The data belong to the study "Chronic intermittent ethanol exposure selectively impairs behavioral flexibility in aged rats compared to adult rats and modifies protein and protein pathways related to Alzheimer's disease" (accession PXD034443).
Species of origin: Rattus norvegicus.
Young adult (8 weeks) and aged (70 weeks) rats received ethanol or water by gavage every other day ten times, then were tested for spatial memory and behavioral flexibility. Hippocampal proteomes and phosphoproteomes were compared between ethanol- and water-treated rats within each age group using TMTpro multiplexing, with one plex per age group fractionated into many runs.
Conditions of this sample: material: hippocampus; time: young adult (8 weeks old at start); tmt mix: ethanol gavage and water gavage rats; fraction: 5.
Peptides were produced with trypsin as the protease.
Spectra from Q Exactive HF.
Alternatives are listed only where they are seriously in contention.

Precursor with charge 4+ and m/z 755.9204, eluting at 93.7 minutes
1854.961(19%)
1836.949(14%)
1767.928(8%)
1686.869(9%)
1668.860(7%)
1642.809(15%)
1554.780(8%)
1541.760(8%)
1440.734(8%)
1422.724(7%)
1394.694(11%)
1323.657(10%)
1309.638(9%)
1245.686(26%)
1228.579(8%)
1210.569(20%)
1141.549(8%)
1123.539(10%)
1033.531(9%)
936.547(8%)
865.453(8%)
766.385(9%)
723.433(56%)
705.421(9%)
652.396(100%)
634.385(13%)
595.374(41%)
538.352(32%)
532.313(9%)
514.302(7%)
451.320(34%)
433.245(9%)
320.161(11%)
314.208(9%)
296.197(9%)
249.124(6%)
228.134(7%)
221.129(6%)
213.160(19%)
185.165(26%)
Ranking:
1. VLTFALSEEVRPQDTVSVIGGVAGGSK[+304.2071]: probable, 90%
Modified residues: a TMTpro tag on K27; Formula: C127[13C]7H223N33[15N]2O43; Theoretical neutral mass: 3019.6515 Da; Explained intensity: 75%; Bonds covered: 11 of 26; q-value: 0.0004; Source protein: Aminopeptidase (Npepps, F1M9V7); Location: 796-822; Neutral mass: 3019.652 Da
Ion assignments: y4 652.396, y5 723.433, y3 595.374, y1 451.320, y2 538.352, b11 1245.686, a2 185.165, b2 213.160, b17-H2O 1854.961, y4-H2O 634.385, int(TFA) 320.161, b5 532.313, b3 314.208, y5-H2O 705.421, int(LTFA) 433.245, b3-H2O 296.197, b15 1686.869, y8 936.547, b16-H2O 1767.928, b5-H2O 514.302, b15-H2O 1668.860, int(IGG) 228.134, int(TF-CO) 221.129, int(TF) 249.124